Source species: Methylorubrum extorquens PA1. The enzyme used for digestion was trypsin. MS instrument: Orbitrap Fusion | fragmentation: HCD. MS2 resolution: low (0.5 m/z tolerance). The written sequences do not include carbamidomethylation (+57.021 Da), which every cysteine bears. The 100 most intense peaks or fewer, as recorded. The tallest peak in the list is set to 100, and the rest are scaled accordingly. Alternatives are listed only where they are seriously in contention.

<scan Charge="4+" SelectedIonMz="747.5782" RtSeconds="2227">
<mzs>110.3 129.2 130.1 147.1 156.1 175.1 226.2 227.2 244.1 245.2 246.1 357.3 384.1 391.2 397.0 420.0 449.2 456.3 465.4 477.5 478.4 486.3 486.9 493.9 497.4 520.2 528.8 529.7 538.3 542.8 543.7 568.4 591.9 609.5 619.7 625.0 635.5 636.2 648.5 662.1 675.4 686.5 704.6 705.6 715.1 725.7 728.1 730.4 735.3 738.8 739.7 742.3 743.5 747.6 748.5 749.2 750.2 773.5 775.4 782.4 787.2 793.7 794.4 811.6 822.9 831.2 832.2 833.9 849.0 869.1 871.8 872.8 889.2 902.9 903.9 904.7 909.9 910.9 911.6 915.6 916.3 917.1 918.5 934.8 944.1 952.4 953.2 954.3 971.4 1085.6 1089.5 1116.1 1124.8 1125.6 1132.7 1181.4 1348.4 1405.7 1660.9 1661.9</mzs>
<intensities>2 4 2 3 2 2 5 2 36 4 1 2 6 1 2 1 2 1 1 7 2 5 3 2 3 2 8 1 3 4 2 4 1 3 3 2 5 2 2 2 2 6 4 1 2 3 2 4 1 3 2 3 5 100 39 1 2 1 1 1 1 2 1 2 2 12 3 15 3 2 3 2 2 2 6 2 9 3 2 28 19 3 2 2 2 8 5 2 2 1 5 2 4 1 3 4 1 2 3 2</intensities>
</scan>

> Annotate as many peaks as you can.
y1-H2O+ at 129.2, y1+ at 147.1, y2-H2O+ at 226.2, y2+ at 244.1, b3+ at 384.1, b4+ at 497.4, b9++ at 542.8, y5+ at 609.5, y22+++ at 831.2, y16++ at 903.9, b24+++ at 915.6, y8+ at 918.5, y17++ at 952.4, b17++ at 971.4, b20++ at 1132.7

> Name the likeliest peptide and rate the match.
1. MDHLAKDICPSAMGYHNQGHDSYDPK (98%)

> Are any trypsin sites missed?
Number missed: 1, directly after K6.